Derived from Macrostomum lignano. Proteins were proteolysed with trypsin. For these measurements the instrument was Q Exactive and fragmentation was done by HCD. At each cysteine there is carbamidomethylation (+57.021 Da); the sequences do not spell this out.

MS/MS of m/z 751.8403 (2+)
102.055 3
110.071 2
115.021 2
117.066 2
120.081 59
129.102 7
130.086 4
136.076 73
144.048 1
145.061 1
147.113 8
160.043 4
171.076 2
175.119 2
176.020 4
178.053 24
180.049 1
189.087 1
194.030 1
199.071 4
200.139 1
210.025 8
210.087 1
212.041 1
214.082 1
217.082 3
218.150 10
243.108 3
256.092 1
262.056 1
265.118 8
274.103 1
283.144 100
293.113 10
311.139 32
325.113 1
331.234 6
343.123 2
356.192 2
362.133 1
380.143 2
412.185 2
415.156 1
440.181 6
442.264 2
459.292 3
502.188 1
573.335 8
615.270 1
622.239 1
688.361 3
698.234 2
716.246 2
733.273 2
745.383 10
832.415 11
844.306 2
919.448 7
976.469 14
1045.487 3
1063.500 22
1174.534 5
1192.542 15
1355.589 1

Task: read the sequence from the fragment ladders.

The precursor, m/z 751.8403 with charge state 2+, has neutral mass 1501.666 Da.

y ladder, starting at 19.018 for water plus a proton, read from the C-terminus:
y1 147.113: +128.095 = K
y2 218.150: +71.037 = A
y3 331.234: +113.084 = L/I
y4 459.292: +128.058 = Q
y5 573.335: +114.043 = N
y6 688.361: +115.026 = D
y7 745.383: +57.022 = G
y8 832.415: +87.032 = S
y9 919.448: +87.033 = S
y10 976.469: +57.021 = G
y11 1063.500: +87.031 = S
y12 1192.542: +129.042 = E
Interval from the last y ion to the full peptide (MH+): 310.13 = possibly F + Y (order not shown)

b series from the N-terminal end, starting value H+ (1.007):
b2 311.139: +310.132 = possibly F + Y (order not shown)
b3 440.181: +129.042 = E

What the steps support is {310.132}ESGSSGDNQLAK; they leave the rest open. Read L as L or I.

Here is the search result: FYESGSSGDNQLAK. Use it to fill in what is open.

FY weighs 310.132, for the gap of 310.132.
Whole peptide: calculated 1501.669 Da, measured 1501.666.

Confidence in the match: 0.99
Peaks accounted for:
m/z 147.113: y1
m/z 218.150: y2
m/z 331.234: y3
m/z 459.292: y4
m/z 573.335: y5
m/z 688.361: y6
m/z 745.383: y7
m/z 832.415: y8
m/z 919.448: y9
m/z 976.469: y10
m/z 1063.500: y11
m/z 1192.542: y12
m/z 311.139: b2
m/z 440.181: b3
m/z 129.102: y1-H2O
m/z 130.086: y1-NH3
m/z 200.139: y2-H2O
m/z 442.264: y4-NH3
m/z 1045.487: y11-H2O
m/z 1174.534: y12-H2O
m/z 283.144: a2
m/z 412.185: a3
m/z 117.066: int SG-CO
m/z 145.061: int SG
m/z 189.087: int ES-CO
m/z 199.071: int ES-H2O
m/z 217.082: int ES
m/z 243.108: int NQ
m/z 256.092: int ESG-H2O
m/z 265.118: int YE-CO
m/z 274.103: int ESG
m/z 293.113: int YE
m/z 356.192: int NQL
m/z 362.133: int YES-H2O
m/z 380.143: int YES
m/z 415.156: int GDNQ
m/z 102.055: E immonium
m/z 120.081: F immonium
m/z 136.076: Y immonium